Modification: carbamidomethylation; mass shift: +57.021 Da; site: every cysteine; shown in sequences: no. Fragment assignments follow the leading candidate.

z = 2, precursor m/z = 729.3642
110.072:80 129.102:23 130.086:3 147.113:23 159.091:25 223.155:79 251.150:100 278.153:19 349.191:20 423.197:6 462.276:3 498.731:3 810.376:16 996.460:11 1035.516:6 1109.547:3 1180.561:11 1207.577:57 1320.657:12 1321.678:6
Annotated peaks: [(110.072, "immonium H"), (129.102, "y1-H2O"), (130.086, "y1-NH3"), (147.113, "y1"), (159.091, "immonium W"), (223.155, "a2"), (251.150, "b2"), (278.153, "y2"), (349.191, "y3"), (423.197, "b4"), (462.276, "y4"), (498.731, "b9^2"), (810.376, "b8"), (996.460, "b9"), (1035.516, "y9"), (1109.547, "b10"), (1180.561, "b11"), (1207.577, "y11"), (1320.657, "y12")]
First choice: HLGDTGTQWLAMK - confident
PTMs: none
Monoisotopic mass: 1456.7133 Da
Precursor mass error: +0.4 ppm
Matched intensity: 99%
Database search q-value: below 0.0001
Protein: Ribosomal RNA small subunit methyltransferase G (rsmG, P0A124)
Residues: 163-175
Stretches of unproven order: G3-D4, T5-Q8

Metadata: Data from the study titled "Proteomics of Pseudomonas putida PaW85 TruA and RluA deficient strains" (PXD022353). The sample comes from Pseudomonas putida KT2440. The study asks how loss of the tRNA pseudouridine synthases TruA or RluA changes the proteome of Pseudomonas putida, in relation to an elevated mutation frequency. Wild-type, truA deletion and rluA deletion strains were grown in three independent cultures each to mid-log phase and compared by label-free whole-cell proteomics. Recorded for this sample: strain: PaW85 (KT2440 isogenic); material: whole cells; genotype: wild type; medium: M9 glucose + casamino acids; time: mid-log phase. Digestion enzyme: trypsin. Instrument = LTQ Orbitrap XL.